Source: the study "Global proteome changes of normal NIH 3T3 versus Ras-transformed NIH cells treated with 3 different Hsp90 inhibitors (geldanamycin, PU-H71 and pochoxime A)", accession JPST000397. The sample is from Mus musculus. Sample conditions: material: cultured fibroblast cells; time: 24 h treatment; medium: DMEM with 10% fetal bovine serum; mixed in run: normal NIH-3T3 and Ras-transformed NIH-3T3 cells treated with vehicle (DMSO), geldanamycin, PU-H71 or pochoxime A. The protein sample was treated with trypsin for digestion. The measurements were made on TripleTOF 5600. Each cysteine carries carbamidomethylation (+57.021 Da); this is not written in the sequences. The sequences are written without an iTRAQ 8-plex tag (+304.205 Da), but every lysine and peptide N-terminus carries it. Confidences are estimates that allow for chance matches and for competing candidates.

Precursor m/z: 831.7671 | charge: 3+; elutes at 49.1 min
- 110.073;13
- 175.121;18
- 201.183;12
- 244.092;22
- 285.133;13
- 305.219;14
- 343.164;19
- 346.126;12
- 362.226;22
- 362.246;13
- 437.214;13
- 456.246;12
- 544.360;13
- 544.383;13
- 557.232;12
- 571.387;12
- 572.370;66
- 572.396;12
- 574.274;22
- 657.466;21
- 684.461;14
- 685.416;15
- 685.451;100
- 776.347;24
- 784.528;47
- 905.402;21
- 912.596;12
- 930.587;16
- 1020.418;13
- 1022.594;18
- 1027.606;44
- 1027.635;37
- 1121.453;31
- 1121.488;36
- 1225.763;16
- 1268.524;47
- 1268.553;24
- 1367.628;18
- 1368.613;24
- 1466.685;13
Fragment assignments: y1 +R (175.121) | y3 +FD (437.214) | y4 +H (574.274) | y6 +MA (776.347) | y7 +E (905.402) | y8 +D (1020.418) | y9 +T (1121.453) | y10 +F (1268.524) | y11 +V (1367.628) | y12 +V (1466.685) | b3 +GPL (572.370) | b4 +L (685.451) | b5 +V (784.528) | b6 +Q (912.596) | b7 +D (1027.606) | b9 +VV (1225.763) | a3 (544.383) | internal QD (244.092) | internal HF (285.133) | internal TDE (346.126) | internal LVQD (456.246) | imm. H (110.073)
Call: GPLLVQDVVFTDEMAHFDR
Certainty: very strong, 99%
Mods: only the fixed ones
Theoretical neutral mass: 2492.2676 Da
Cleavages seen: 14 of 18